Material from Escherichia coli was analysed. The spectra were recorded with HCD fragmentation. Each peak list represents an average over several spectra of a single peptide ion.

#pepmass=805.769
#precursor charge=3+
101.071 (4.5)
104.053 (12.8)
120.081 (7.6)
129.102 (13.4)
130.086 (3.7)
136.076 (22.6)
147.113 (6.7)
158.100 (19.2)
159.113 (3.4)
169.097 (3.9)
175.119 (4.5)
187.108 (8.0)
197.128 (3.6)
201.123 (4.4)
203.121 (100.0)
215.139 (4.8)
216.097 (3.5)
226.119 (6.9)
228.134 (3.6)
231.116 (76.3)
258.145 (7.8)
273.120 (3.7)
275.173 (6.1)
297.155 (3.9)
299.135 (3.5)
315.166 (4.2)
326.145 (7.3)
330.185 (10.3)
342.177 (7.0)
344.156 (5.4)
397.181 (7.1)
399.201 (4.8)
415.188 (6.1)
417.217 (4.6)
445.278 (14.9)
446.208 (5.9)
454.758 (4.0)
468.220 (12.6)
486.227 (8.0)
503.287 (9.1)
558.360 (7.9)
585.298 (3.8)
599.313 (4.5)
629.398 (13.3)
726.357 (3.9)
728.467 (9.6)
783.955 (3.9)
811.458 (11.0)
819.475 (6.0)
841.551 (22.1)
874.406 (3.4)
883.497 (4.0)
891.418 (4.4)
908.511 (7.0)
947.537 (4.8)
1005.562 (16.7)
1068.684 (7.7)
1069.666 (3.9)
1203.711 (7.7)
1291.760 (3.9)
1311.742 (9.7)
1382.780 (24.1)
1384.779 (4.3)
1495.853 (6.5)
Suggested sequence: MVVSGAGAAAIAC[Carbamidomethyl]M[Carbamidomethyl]NLLVALGLQK [0.90]
Modifications: carbamidomethylation on C13 and carbamidomethylation on M14
Explained intensity: 55%
Bond coverage: 11 of 23
Organism: Escherichia coli
Order not shown by the fragments: M1-V2, G5-M14, N15-L16, G21-L22
Identified fragments:
| m/z | ion |
|---|---|
| 203.121 | a2 |
| 231.116 | b2 |
| 841.551 | y8 |
| 445.278 | y4 |
| 129.102 | y1-H2O |
| 629.398 | y6 |
| 104.053 | immonium M |
| 330.185 | b3 |
| 728.467 | y7 |
| 187.108 | internal VS |
| 558.360 | y5 |
| 258.145 | y2-NH3 |
| 1068.684 | y10 |
| 147.113 | y1 |
| 275.173 | y2 |
| 417.217 | b4 |
| 101.071 | immonium Q |
| 315.166 | internal VSGA |
| 169.097 | internal VS-H2O |
| 726.357 | b9-H2O |
| 130.086 | y1-NH3 |
| 273.120 | internal SGAG |
| 228.134 | internal NL |
| 216.097 | internal SGA |
| 159.113 | internal VS-CO |